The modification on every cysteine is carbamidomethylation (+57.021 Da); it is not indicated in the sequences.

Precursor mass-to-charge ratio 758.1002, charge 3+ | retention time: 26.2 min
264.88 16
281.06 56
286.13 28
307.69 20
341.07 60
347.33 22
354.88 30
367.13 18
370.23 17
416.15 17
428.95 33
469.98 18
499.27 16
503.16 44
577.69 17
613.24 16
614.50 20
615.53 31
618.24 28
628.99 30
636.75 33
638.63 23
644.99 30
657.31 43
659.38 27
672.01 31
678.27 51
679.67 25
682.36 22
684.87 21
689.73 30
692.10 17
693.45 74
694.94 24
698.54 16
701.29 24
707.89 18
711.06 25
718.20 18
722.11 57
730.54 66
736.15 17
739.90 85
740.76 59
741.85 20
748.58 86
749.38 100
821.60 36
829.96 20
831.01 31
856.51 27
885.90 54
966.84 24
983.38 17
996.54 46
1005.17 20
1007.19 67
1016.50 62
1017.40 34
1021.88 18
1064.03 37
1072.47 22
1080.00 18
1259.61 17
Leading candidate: LKVYKGAVHPHTAQQPQELK
Probability correct: 0.90
Mods: none
Molecular formula: C103H166N30O28
Monoisotopic mass: 2271.2488 Da
Mass error: +13.2 ppm
Share of listed intensity explained: 22%
Measured neutral mass: 2271.279 Da
Residues the ladder does not order: Y4-H9, P10-Q15, P16-Q17
Labelled peaks:
264.88 16 ?
281.06 56 ?
286.13 28 ?
307.69 20 y5++ or b5-H2O++
341.07 60 b3
347.33 22 ?
354.88 30 ?
367.13 18 ?
370.23 17 ?
416.15 17 ?
428.95 33 ?
469.98 18 ?
499.27 16 ?
503.16 44 ?
577.69 17 ?
613.24 16 ?
614.50 20 y5 or b5-H2O
615.53 31 ?
618.24 28 ?
628.99 30 b17+++
636.75 33 ?
638.63 23 ?
644.99 30 y17+++
657.31 43 ?
659.38 27 ?
672.01 31 ?
678.27 51 ?
679.67 25 ?
682.36 22 ?
684.87 21 ?
689.73 30 ?
692.10 17 ?
693.45 74 ?
694.94 24 ?
698.54 16 y12-H2O++
701.29 24 ?
707.89 18 ?
711.06 25 ?
718.20 18 ?
722.11 57 ?
730.54 66 ?
736.15 17 ?
739.90 85 ?
740.76 59 ?
741.85 20 ?
748.58 86 ?
749.38 100 ?
821.60 36 ?
829.96 20 b15++
831.01 31 ?
856.51 27 ?
885.90 54 ?
966.84 24 y17++
983.38 17 ?
996.54 46 b9
1005.17 20 ?
1007.19 67 b18++
1016.50 62 y18++
1017.40 34 ?
1021.88 18 ?
1064.03 37 b19++
1072.47 22 ?
1080.00 18 y19++
1259.61 17 y11-NH3

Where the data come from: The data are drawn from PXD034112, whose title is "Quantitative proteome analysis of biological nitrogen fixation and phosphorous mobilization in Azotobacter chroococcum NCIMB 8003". Experimental condition: organism: Azotobacter chroococcum; strain: NCIMB 8003; material: cells. Proteolysis: trypsin. The spectra come from Orbitrap Fusion, and fragmentation was by CID. Fragments were measured at unit resolution, so match them within 0.5 m/z.